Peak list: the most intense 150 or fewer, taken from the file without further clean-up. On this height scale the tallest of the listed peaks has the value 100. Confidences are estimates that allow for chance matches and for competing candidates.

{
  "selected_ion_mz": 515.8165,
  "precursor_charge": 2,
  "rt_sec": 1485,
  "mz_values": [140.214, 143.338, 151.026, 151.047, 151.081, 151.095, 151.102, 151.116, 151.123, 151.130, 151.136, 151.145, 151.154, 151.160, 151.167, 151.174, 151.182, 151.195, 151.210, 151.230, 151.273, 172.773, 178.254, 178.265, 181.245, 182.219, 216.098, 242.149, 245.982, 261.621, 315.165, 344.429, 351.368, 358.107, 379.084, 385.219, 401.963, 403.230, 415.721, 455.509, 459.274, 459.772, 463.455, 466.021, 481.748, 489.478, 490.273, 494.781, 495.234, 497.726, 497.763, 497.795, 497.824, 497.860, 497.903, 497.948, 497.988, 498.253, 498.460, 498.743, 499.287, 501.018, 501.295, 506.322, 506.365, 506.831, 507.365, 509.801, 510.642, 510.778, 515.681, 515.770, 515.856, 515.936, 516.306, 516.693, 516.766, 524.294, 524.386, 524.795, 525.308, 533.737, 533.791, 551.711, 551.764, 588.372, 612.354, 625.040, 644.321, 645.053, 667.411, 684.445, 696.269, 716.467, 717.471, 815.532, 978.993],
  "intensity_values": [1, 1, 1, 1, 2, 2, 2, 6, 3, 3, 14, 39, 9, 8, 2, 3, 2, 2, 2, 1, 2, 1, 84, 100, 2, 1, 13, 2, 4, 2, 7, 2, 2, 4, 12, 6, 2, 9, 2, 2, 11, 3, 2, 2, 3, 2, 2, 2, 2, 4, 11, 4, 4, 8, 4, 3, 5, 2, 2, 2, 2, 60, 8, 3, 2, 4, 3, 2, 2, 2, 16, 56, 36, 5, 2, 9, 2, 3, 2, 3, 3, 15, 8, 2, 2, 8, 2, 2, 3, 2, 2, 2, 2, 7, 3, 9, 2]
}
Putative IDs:
* SQVKSKLQI: 0.75
Neutral mass: 1029.618 Da
Ions assigned: {"216.098": "b2", "815.532": "y7", "588.372": "y5", "716.467": "y6", "315.165": "b3", "717.471": "y6 isotope", "242.149": "y2-H2O"}

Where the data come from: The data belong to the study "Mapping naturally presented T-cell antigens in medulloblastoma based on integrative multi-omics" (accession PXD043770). Sampled organism(s): Homo sapiens. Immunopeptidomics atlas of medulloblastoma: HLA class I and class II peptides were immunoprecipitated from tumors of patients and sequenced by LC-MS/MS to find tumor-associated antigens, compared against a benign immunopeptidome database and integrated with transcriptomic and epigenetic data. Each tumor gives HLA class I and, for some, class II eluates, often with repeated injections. Experimental condition: material: brain tumor tissue; clinical group: medulloblastoma; extract: HLA class I immunoprecipitation (W6/32). Protease: none. Fragmentation by CID; spectra measured on Orbitrap Fusion Lumos.